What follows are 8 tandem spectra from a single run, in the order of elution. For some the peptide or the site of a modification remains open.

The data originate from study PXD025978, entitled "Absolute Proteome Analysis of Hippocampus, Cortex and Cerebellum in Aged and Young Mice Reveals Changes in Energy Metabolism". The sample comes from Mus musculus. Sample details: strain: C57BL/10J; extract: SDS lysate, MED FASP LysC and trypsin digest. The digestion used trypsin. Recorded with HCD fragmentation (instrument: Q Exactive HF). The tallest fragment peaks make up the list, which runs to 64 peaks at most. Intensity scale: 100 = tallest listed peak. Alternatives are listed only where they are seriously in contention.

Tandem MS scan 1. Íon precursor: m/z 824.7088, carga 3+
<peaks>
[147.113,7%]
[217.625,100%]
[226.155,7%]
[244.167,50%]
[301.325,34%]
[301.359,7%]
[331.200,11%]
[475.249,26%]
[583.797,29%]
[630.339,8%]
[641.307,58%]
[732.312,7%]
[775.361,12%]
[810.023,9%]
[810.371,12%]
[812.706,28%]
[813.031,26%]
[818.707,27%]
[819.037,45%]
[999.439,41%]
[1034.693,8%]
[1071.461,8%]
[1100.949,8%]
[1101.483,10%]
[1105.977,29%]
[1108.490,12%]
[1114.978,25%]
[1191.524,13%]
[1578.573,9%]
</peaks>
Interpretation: TRWLHSGRGDDASEEGQN[Deamidated]GSSPK (fairly confident)
Fragment assignments:
147.113: y1
226.155: y2-18
244.167: y2
331.200: y3
475.249: y5
583.797: b10^2
641.307: b11^2
775.361: y8
818.707: precursor-18^3
819.037: precursor-17^3
999.439: b18^2
1071.461: b20^2
1105.977: b21-18^2
1114.978: b21^2
1191.524: y12

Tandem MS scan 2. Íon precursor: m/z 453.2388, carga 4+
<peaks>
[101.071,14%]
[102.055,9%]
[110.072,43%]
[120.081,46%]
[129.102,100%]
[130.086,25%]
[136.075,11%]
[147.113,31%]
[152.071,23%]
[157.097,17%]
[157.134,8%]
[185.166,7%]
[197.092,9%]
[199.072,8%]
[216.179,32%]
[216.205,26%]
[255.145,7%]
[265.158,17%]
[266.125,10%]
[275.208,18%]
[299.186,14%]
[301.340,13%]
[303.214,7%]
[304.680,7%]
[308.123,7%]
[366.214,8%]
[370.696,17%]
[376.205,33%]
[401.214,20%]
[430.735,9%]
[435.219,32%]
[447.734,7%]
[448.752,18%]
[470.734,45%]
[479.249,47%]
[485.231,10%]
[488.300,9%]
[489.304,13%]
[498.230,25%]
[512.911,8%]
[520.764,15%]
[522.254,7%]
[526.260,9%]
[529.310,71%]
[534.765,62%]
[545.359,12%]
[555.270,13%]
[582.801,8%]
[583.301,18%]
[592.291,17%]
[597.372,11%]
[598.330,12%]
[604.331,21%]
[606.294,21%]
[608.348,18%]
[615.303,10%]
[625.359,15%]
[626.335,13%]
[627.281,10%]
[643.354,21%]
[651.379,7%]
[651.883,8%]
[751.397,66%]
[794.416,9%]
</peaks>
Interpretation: LRAFHN[Deamidated]EAQVNPERK (confident)
Fragment assignments:
101.071: imm Q
102.055: imm E
110.072: imm H
120.081: imm F
129.102: y1-18
130.086: y1-17
147.113: y1
265.158: y4^2
303.214: y2
370.696: b6^2
435.219: b7^2
470.734: b8^2
488.300: b4
529.310: y4
534.765: b9^2
625.359: b5
643.354: y5

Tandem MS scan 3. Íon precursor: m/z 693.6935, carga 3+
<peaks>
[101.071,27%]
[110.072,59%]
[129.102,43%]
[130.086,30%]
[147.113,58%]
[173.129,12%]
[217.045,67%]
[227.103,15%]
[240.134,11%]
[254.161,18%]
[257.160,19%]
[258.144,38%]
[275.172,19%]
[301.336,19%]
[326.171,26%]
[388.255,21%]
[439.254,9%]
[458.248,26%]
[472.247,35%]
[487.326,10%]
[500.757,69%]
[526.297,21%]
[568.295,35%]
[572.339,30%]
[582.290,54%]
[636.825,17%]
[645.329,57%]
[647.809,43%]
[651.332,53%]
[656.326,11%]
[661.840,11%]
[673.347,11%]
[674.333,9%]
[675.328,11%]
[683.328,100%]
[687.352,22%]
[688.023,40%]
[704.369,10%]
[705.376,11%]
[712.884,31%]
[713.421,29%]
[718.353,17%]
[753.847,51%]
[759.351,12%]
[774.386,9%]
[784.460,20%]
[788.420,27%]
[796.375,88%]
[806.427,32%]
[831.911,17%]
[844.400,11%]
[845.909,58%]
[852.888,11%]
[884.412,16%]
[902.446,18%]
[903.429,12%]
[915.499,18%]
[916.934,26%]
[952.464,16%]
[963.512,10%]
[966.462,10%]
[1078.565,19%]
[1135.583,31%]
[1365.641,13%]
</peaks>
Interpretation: RPHASVGTHGYMAPEVLQK at M+1 (confident)
Fragment assignments:
101.071: imm Q
110.072: imm H
129.102: y1-18
130.086: y1-17
147.113: y1
227.103: int. PE
254.161: b2
257.160: y2-18
258.144: y2-17
275.172: y2
326.171: int. PEV
388.255: y3
439.254: int. PEVL
458.248: y8^2
472.247: b9^2
487.326: y4
500.757: b10^2
568.295: y10^2
582.290: b11^2
636.825: y11^2
647.809: b12^2
683.328: b13^2
687.352: y12^2
705.376: b7
713.421: y6
784.460: y7
788.420: b8-18
796.375: b15^2
806.427: b8
845.909: b16^2
902.446: b17^2
915.499: y8
1078.565: y9
1135.583: y10
1365.641: b13

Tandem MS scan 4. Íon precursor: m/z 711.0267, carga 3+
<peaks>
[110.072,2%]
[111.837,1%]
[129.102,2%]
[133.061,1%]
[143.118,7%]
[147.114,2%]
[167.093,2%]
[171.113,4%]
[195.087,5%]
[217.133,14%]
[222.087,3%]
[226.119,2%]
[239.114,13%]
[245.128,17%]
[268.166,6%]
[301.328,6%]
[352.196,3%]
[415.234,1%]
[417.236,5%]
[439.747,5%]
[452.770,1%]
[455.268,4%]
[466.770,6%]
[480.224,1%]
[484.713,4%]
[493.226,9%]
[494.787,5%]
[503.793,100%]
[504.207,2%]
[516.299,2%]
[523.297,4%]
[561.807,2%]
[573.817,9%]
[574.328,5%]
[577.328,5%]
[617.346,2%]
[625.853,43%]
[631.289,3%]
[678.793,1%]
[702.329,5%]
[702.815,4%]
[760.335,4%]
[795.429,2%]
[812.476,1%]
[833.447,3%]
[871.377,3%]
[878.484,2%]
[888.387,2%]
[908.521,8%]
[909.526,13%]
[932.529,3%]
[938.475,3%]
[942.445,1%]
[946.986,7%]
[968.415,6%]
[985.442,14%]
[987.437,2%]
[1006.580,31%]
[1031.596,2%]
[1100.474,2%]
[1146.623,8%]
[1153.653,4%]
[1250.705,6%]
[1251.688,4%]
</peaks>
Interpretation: THLDRPLVVDPQENRNNN (confident)
Fragment assignments:
110.072: imm H
133.061: y1
239.114: b2
352.196: b3
417.236: b7^2
466.770: b8^2
484.713: y8-17^2
493.226: y8^2
516.299: b9^2
573.817: b10^2
631.289: y5
760.335: y6
871.377: y7-17
888.387: y7
932.529: b8
938.475: y16-17^2
946.986: y16^2
968.415: y8-17
985.442: y8
1031.596: b9
1100.474: y9
1146.623: b10

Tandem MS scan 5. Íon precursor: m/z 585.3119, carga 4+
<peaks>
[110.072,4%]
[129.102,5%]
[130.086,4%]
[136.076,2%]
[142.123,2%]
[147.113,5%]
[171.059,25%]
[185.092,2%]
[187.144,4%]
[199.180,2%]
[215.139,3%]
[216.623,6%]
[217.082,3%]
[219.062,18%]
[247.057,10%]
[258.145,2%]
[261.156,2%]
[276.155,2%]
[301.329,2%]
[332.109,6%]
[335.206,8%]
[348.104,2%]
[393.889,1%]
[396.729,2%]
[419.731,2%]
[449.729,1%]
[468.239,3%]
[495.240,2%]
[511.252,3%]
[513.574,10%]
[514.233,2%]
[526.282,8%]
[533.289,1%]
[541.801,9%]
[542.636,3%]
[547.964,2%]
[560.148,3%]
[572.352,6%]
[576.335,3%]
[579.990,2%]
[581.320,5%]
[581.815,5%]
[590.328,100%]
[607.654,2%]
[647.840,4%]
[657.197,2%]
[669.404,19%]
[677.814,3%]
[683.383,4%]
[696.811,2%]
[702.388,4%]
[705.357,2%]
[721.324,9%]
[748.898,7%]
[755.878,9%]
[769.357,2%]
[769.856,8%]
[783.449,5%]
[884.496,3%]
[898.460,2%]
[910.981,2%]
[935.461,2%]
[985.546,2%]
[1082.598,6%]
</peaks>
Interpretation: IQRDVAHN[Deamidated]HRLVPGPELEEK (leaning)
Fragment assignments:
110.072: imm H
129.102: y1-18
130.086: y1-17
147.113: y1
258.145: y2-18
276.155: y2
449.729: y8^2
468.239: b8^2
607.654: b16^3
683.383: b6
702.388: y12^2
898.460: y8
910.981: b16^2
935.461: b8

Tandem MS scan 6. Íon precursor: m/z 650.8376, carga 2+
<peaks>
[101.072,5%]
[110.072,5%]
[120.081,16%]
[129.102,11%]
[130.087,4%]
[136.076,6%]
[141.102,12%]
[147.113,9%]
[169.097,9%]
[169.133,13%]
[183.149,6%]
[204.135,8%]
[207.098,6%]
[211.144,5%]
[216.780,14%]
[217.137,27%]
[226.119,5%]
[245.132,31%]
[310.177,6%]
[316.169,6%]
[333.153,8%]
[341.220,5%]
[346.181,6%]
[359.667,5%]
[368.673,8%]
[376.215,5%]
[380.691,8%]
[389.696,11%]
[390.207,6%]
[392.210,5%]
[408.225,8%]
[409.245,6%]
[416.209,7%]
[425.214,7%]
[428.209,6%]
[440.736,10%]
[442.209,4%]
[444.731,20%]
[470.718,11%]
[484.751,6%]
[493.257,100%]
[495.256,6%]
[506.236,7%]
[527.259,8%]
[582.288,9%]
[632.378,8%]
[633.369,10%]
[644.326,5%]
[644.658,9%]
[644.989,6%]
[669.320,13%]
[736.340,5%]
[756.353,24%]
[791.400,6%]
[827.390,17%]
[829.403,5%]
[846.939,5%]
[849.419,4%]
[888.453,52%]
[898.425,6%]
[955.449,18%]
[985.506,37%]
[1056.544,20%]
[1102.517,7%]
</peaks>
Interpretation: IMAPPGGRSNITS (fairly confident)
Fragment assignments:
141.102: int. AP-28
169.097: int. AP
207.098: y2
217.137: a2
245.132: b2
316.169: b3
416.209: y4-18
444.731: y9^2
493.257: y10^2
791.400: y8
888.453: y9
985.506: y10
1056.544: y11

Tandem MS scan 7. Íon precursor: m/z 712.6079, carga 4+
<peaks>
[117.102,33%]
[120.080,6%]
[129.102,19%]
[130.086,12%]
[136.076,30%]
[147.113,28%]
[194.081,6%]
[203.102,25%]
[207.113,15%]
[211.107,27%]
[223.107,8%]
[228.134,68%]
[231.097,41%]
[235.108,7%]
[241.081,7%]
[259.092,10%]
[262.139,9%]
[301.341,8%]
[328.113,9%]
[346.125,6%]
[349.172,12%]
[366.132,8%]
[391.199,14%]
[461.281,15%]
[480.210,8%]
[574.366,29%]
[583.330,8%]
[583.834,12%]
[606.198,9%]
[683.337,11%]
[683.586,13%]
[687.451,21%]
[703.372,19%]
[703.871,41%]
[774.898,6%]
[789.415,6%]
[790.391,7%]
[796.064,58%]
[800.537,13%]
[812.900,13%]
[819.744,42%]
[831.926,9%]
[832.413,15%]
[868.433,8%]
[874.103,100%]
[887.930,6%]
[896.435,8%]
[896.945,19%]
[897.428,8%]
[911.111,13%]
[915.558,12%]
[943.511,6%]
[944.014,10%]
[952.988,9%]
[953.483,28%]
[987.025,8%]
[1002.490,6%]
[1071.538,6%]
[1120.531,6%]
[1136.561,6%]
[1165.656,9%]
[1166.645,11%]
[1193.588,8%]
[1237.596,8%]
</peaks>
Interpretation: VQYAPERPGPQPTAETTRQFLMSDK (fairly confident)
Fragment assignments:
120.080: imm F
129.102: y1-18
130.086: y1-17
136.076: imm Y
147.113: y1
203.102: int. TT
207.113: int. YA-28
211.107: b2-17
228.134: b2
231.097: int. ET
235.108: int. YA
262.139: y2
349.172: y3
391.199: b3
480.210: y4
796.064: y21^3
812.900: y14^2
819.744: y22^3
868.433: y7
874.103: y23^3
1002.490: y18^2
1071.538: y19-18^2
1136.561: y20-17^2
1193.588: y21^2

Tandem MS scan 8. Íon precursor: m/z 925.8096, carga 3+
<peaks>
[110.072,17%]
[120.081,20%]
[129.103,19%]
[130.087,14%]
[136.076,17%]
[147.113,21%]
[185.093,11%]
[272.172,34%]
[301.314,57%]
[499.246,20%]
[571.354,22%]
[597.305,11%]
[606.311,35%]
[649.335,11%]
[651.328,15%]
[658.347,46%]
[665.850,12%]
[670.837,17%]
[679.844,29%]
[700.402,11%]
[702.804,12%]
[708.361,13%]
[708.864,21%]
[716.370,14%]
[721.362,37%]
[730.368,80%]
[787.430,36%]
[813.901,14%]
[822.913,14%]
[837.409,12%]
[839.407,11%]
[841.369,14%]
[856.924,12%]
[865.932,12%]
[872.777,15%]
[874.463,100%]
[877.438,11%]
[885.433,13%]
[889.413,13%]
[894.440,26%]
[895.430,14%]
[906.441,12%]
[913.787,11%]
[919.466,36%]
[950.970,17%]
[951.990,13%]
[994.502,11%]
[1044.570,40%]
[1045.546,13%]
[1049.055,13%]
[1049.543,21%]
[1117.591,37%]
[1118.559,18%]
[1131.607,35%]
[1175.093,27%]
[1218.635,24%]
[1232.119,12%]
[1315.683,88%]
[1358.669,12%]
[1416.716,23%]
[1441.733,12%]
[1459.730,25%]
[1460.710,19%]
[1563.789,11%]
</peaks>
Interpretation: ASGPIDHYRITFTPSSGISSEVTVPR at M+1 (confident)
Fragment assignments:
110.072: imm H
120.081: imm F
136.076: imm Y
185.093: int. PS
272.172: y2
499.246: b9^2
571.354: y5
597.305: b11-18^2
606.311: b11^2
649.335: y13-18^2
658.347: y13^2
670.837: b12-18^2
679.844: b12^2
700.402: y6
708.864: y14^2
721.362: b13-18^2
730.368: b13^2
787.430: y7
813.901: b15-17^2
841.369: b8
856.924: b16-18^2
865.932: b16^2
874.463: y8
885.433: b17-18^2
894.440: b17^2
919.466: precursor-18^3
950.970: b18^2
994.502: b19^2
1044.570: y10
1049.055: y19^2
1117.591: y20^2
1131.607: y11
1175.093: y21^2
1218.635: y12
1315.683: y13
1358.669: b12
1416.716: y14
1441.733: b13-18
1459.730: b13
1563.789: y15